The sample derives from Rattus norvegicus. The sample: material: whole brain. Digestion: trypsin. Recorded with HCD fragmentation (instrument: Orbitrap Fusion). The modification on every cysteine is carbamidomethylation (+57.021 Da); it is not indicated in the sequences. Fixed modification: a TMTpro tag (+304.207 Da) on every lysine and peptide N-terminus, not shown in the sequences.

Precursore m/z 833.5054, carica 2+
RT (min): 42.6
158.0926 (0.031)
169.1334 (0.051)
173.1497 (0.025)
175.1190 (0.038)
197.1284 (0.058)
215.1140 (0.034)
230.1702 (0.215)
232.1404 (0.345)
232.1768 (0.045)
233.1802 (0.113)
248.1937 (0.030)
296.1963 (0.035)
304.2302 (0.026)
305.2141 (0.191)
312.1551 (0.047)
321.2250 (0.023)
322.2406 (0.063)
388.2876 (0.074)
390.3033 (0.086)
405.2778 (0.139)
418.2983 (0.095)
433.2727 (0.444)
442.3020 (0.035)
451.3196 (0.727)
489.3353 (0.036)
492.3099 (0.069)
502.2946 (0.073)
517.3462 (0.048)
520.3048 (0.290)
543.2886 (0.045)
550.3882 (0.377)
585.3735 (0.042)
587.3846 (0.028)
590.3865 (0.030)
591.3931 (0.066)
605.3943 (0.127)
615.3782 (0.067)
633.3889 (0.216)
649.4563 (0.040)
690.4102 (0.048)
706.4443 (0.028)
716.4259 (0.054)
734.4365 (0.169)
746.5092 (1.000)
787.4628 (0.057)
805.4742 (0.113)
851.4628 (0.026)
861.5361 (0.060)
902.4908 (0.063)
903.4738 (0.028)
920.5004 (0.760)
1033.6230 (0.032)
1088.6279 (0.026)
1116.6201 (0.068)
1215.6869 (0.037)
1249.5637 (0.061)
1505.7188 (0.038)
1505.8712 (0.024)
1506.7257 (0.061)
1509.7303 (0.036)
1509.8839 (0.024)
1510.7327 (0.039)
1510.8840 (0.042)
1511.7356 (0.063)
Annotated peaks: 451.3196 y1 | 550.3882 y2 | 649.4563 y3 | 746.5092 y4 | 861.5361 y5 | 1033.6230 y7 | 433.2727 b1 | 520.3048 b2 | 633.3889 b3 | 734.4365 b4 | 805.4742 b5 | 920.5004 b6 | 1116.6201 b8 | 1215.6869 b9 | 502.2946 b2-H2O | 615.3782 b3-H2O | 716.4259 b4-H2O | 787.4628 b5-H2O | 902.4908 b6-H2O | 903.4738 b6-NH3 | 405.2778 a1 | 492.3099 a2 | 605.3943 a3 | 706.4443 a4 | 1088.6279 a8 | 169.1334 int. PV-CO | 197.1284 int. PV | 296.1963 int. PVV | 312.1551 int. DPV | 305.2141 intact tag
Putative peptide: QSLTADPVVK - very strong, 99%
Molecular formula: C62[13C]14H130N14[15N]4O22
Monoisotopic mass: 1664.9958 Da
Mass error: +0.3 ppm
Share of listed intensity explained: 73%
Backbone bonds with an ion: 9 of 9
Protein match: Heat shock 70 kDa protein 4 (Hspa4, O88600)
Position in protein: 755-764
Taxon: Rattus norvegicus
Order not fixed by the main ion series: none